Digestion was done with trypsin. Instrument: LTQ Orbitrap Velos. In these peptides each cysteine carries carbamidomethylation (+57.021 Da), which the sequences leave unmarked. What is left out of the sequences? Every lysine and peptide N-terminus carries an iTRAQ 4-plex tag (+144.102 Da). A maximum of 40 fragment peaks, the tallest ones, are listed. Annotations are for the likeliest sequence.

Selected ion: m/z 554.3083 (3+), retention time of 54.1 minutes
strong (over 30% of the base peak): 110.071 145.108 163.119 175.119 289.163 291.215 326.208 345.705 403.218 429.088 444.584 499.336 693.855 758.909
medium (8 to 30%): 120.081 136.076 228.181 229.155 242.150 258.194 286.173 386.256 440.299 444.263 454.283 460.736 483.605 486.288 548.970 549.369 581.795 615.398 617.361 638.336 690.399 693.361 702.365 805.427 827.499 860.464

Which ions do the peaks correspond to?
{"cleaved tag": 145.108, "y5²⁺": 403.218, "y1": 175.119, "y4²⁺": 345.705, "b3": 499.336, "y2": 289.163, "y10-NH3²⁺": 693.855, "b2": 386.256, "y10²⁺": 702.365, "y9²⁺": 638.336, "y8²⁺": 581.795, "b1": 258.194, "y4": 690.399, "y10-H2O²⁺": 693.361, "y6²⁺": 460.736, "y5": 805.427}

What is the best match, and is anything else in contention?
{"LQLLEDDKENR": "99%"}

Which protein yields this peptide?
Poly [ADP-ribose] polymerase 1 (PARP1, P09874), residues 572 to 582.

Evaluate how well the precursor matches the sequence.
The calculated m/z is 554.3085, so the error is -0.3 ppm.

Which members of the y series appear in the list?
y1, y2, y4, y5, y6, y8, y9 and y10.